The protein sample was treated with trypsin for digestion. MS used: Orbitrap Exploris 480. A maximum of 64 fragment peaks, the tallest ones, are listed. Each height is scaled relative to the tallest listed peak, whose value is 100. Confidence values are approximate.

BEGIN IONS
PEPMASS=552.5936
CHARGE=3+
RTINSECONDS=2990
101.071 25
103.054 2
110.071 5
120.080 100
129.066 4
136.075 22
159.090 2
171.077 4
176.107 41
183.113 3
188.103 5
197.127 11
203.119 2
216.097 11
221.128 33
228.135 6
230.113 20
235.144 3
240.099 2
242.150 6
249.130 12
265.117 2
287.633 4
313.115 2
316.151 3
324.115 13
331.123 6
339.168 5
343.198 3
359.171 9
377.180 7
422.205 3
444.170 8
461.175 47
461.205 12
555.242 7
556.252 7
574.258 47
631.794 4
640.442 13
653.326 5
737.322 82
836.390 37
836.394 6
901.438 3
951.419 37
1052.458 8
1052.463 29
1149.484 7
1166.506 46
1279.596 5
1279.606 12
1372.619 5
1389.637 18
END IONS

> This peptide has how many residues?
It contains 13 residues.

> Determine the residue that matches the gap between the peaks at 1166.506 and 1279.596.
Spacing 113.090 -> leucine or isoleucine (L/I), residue mass 113.084.

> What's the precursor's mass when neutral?
1654.759 Da = 3 × (m/z − 1.00728).

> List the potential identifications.
FTQLNTDVYIHC(mmts)R
Certainty: 99%
Also possible: none in contention

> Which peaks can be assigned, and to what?
  101.07 imm(Q)
  110.07 imm(H)
  120.08 imm(F)
  136.08 imm(Y)
  188.10 int. NT-28
  216.10 int. NT
  221.13 a2
  228.14 int. LN
  230.11 int. TQ
  242.15 int. QL
  287.63 y4^2
  313.12 int. NTD-18
  316.15 int. TDV
  324.12 y2
  331.12 int. NTD
  343.20 int. TQL
  359.17 b3-18
  377.18 b3
  461.18 y3
  556.25 y4-18
  574.26 y4
  737.32 y5
  836.39 y6
  901.44 b8-18
  951.42 y7
  1052.46 y8
  1149.48 y9-17
  1166.51 y9
  1279.60 y10
  1389.64 y11-18